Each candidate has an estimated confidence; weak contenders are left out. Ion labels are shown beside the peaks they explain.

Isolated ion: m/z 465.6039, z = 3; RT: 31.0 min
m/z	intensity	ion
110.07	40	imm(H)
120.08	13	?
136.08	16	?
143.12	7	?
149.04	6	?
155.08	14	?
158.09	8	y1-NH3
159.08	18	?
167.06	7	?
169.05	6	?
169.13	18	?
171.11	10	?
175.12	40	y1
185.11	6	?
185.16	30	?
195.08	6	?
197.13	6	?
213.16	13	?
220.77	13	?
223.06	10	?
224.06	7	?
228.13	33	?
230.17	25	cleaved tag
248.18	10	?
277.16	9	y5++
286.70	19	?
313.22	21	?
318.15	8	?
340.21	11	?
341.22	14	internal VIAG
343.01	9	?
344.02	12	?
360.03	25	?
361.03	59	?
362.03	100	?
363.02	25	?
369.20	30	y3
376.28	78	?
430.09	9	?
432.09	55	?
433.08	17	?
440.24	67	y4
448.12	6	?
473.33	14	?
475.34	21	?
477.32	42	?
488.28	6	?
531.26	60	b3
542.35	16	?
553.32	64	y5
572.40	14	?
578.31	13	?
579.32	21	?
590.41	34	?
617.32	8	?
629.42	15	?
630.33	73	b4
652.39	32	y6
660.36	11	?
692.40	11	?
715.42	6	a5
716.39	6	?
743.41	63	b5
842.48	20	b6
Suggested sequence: [TMT6plex]-ADDVLVIAGHR, 99%
Modified residues: a TMT 6/10/11-plex tag on the N-terminus
Calculated monoisotopic mass: 1393.7881 Da
Backbone bonds with an ion: 7 of 10
From protein: Acetate--CoA ligase (acs, A0ABX6NGL9)
Another precursor seems to contribute: [TMT6plex]-GALAHVEEALR, charge 3, m/z 465.60; its peaks: y4 488.28, b4 542.35, y5 617.32, y6 716.39

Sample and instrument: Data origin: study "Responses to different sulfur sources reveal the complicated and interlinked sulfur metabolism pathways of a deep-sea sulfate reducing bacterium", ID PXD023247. The sample was obtained from Oceanidesulfovibrio marinus. The sample: run type: fraction series; strain: CS1; material: cells. Peptides were produced with trypsin as the protease. Instrument used: Q Exactive Plus. Fragmentation used: HCD.